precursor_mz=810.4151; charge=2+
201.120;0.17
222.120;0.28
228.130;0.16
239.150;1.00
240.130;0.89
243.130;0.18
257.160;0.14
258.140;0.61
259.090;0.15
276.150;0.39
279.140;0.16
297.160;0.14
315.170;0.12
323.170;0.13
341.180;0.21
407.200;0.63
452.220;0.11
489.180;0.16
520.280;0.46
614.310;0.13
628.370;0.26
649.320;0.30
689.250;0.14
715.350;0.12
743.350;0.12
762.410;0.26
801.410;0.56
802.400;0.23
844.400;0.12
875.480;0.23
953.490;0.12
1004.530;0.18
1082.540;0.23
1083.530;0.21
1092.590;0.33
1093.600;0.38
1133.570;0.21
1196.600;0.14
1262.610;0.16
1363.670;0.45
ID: QKTEEELLEIMEK
Estimated confidence: 60%
Other contenders: QKTEEEILEIMEK [40%]
Precursor neutral mass: 1618.816 Da
Matched peaks under the best match: b2-18 at 239.150 | b2-17 at 240.130 | y3 at 407.200 | y2-18 at 258.140 | precursor-18^2 at 801.410 | y4 at 520.280 | y11 at 1363.670 | y2 at 276.150 | y5 at 649.320 | y6 at 762.410 | b9-18 at 1082.540 | y7 at 875.480 | b3-17 at 341.180 | y9 at 1133.570 | b9-17 at 1083.530 | y8 at 1004.530 | y10 at 1262.610 | int. TEEE at 489.180 | int. EE at 259.090 | b10-17 at 1196.600 | b2 at 257.160 | b8-18 at 953.490

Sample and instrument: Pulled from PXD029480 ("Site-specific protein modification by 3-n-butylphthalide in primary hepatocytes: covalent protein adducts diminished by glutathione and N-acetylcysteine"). Sample organism: Rattus norvegicus. Proteins were proteolysed with trypsin. The measurements were made on Q Exactive HF-X.